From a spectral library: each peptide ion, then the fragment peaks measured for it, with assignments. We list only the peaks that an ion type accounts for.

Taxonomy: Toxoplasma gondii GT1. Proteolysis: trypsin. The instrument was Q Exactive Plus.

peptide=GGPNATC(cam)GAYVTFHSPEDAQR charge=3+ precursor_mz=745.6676
mass:802.369 y:1000 id:y7
mass:715.336 y:993 id:y6
mass:212.102 y:755 id:b3
mass:869.380 y:723 id:y15++
mass:1187.546 y:636 id:y10
mass:374.214 y:627 id:y3
mass:939.427 y:627 id:y8
mass:919.912 y:454 id:y16++
mass:380.156 y:445 id:b5-NH3
mass:789.372 y:390 id:y14++
mass:955.426 y:278 id:y17++
mass:397.184 y:271 id:b5
mass:1086.495 y:271 id:y9
mass:309.119 y:246 id:b4-NH3
mass:175.118 y:240 id:y1
mass:707.652 y:237 id:y19+++
mass:283.141 y:233 id:int PNA
mass:1012.442 y:223 id:y18++
mass:725.338 y:217 id:y12++
mass:470.218 y:215 id:y8++
mass:1286.619 y:194 id:y11
mass:946.422 y:120 id:y17-H2O++
mass:269.124 y:106 id:int GPN
mass:594.276 y:103 id:y10++
mass:860.879 y:99 id:y15-NH3++
mass:481.202 y:98 id:b6-NH3
mass:911.401 y:93 id:y16-NH3++
mass:489.238 y:91 id:y4
mass:289.097 y:88 id:int C(cam)GA
mass:1003.444 y:82 id:y18-H2O++
Confidence: 0.99

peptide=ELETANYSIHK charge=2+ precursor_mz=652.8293
mass:215.138 y:1000 id:a2
mass:129.102 y:659 id:y1-H2O
mass:102.055 y:464 id:a1
mass:243.134 y:414 id:b2
mass:110.072 y:400 id:imm. H
mass:761.385 y:393 id:y6
mass:933.463 y:392 id:y8
mass:147.113 y:375 id:y1
mass:284.170 y:352 id:y2
mass:225.123 y:342 id:b2-H2O
mass:1062.512 y:296 id:y9
mass:136.075 y:163 id:imm. Y
mass:213.087 y:146 id:int ET-H2O
mass:832.424 y:131 id:y7
mass:266.159 y:127 id:y2-H2O
mass:130.086 y:122 id:y1-NH3
mass:231.098 y:90 id:int ET
mass:354.166 y:80 id:b3-H2O
Confidence: 0.99

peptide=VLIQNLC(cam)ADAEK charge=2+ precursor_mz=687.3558
mass:213.159 y:1000 id:b2
mass:185.164 y:923 id:a2
mass:920.409 y:648 id:y8
mass:693.285 y:518 id:y6
mass:1048.472 y:363 id:y9
mass:1031.440 y:334 id:y9-NH3
mass:1161.550 y:322 id:y10
mass:806.364 y:250 id:y7
mass:242.149 y:234 id:int IQ
mass:129.102 y:234 id:y1-H2O
mass:533.249 y:202 id:y5
mass:147.112 y:196 id:y1
mass:515.732 y:177 id:y9-H2O++
mass:187.071 y:173 id:int AD
mass:347.191 y:154 id:y3
mass:356.191 y:113 id:int IQN
Confidence: 0.99